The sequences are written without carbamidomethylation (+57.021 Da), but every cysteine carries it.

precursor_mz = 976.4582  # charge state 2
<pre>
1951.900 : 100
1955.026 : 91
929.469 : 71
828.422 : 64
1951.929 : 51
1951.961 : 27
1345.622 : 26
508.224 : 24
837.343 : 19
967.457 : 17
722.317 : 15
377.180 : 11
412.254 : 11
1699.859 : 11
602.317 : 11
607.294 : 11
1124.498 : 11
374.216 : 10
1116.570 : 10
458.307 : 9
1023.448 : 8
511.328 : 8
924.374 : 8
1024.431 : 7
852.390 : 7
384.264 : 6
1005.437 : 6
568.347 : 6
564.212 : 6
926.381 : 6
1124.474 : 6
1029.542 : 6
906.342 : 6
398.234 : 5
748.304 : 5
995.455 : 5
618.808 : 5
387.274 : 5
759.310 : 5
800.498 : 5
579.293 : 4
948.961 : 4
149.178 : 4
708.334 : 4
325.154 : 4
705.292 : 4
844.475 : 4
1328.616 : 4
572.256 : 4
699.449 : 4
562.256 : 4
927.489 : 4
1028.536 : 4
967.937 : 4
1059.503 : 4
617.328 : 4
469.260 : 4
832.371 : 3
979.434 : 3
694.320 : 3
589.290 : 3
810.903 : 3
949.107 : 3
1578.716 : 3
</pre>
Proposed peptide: TFQMVDDSVTPEDIAAGR
Conf.: high
Other candidates: none found
Share of listed intensity explained: 56%
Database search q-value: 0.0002
From protein: Protein translocase subunit SecD (secD, A0A0H3C9Q4)
Organism: Caulobacter vibrioides
Stretches of unproven order: T1-F2, P11-E12, D13-I14, A15-R18
Fragment annotation: y4 374.216 | y6 602.317 | y8 828.422 | y9 929.469 | y10 1028.536 | y13 1345.622 | y16++ 852.390 | b3 377.180 | b4 508.224 | b5 607.294 | b6 722.317 | b7 837.343 | b8 924.374 | b9 1023.448 | b10 1124.498 | b14 1578.716 | y13-NH3 1328.616 | b5-H2O 589.290 | b6-NH3 705.292 | b9-H2O 1005.437 | a5 579.293 | a6 694.320 | a9 995.455 | prec-H2O++ 967.457 | prec-NH3++ 967.937 | prec 1951.900

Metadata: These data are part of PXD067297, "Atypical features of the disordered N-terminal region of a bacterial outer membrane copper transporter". The sample was taken from Caulobacter vibrioides NA1000. Experimental condition: strain: NA1000; medium: PYE. The sample was digested using trypsin. Instrument for these spectra: timsTOF Pro.